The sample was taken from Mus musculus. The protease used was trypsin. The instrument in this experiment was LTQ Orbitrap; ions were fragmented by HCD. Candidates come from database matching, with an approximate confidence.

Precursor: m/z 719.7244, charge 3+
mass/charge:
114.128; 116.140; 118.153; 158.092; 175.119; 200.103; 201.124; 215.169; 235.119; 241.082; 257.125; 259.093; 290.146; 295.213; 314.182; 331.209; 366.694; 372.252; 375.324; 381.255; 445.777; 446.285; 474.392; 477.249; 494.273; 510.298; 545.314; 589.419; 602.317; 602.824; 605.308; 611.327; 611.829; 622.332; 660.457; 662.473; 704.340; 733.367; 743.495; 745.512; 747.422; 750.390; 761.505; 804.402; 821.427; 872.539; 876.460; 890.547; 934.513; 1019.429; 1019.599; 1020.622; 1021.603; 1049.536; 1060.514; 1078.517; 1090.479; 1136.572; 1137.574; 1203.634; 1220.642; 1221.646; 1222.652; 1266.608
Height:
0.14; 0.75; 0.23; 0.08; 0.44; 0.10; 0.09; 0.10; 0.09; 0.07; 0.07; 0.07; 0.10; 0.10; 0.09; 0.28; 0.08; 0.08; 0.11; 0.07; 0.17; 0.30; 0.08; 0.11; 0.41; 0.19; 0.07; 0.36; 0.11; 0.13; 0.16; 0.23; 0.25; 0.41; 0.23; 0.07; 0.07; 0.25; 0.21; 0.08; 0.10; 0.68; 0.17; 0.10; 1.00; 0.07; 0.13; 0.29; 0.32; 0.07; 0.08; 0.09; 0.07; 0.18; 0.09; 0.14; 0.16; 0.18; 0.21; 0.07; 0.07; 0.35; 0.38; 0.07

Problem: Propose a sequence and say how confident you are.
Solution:
1. (+32.06)-LAK(+32.06)VDATEESDLAQQYGVR, 90%

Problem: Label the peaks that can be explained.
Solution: a1 118.153 | y1-NH3 158.092 | y1 175.119 | internal AQ 200.103 | internal EE-H2O 241.082 | internal QQ 257.125 | internal EE 259.093 | y3-NH3 314.182 | y3 331.209 | y4-NH3 477.249 | y4 494.273 | y5-NH3 605.308 | y5 622.332 | b6 662.473 | y6-NH3 733.367 | b7-H2O 745.512 | y6 750.390 | y7-NH3 804.402 | y7 821.427 | y8 934.513 | b9 1021.603 | y9 1049.536 | y10 1136.572 | y10 iso1 1137.574

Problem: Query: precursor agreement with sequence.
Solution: By calculation the m/z is 719.7261, which means an error of -2.4 ppm.

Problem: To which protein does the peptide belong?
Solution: Protein disulfide-isomerase (P4hb, P09103), residues 81 to 99.